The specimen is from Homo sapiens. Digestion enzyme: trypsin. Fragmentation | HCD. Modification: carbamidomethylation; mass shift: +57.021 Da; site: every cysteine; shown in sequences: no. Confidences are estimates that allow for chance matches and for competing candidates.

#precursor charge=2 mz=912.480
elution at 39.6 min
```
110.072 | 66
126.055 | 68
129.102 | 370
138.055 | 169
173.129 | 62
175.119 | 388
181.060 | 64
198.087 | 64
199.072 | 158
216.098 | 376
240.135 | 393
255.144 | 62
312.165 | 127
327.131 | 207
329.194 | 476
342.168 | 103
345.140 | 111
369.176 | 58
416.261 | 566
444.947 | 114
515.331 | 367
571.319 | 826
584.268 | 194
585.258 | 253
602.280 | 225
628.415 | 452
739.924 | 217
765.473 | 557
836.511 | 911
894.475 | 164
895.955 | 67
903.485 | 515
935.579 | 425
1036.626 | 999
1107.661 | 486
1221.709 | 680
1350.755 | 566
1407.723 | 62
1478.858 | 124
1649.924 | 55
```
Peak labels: imm H at 110.07; y1 at 175.12; b2-H2O at 198.09; b2-NH3 at 199.07; b2 at 216.10; b3-H2O at 327.13; b3 at 345.14; y4 at 416.26; y5 at 515.33; b5-H2O at 584.27; b5-NH3 at 585.26; b5 at 602.28; y6 at 628.42; y14^2 at 739.92; y7 at 765.47; y8 at 836.51; prec-NH3^2 at 903.49; y9 at 935.58; y10 at 1036.63; y11 at 1107.66; y12 at 1221.71; y13 at 1350.76; b13 at 1407.72; y14 at 1478.86
Putative IDs:
1. NTEKENATVAHLVGALR as its M+1 isotope - fairly confident, 90%
Modifications: none
Theoretical neutral mass: 1821.9697 Da
Bonds covered: 13 of 16
Taxon: Homo sapiens
Observed mass: 1822.945 Da (M+1 peak)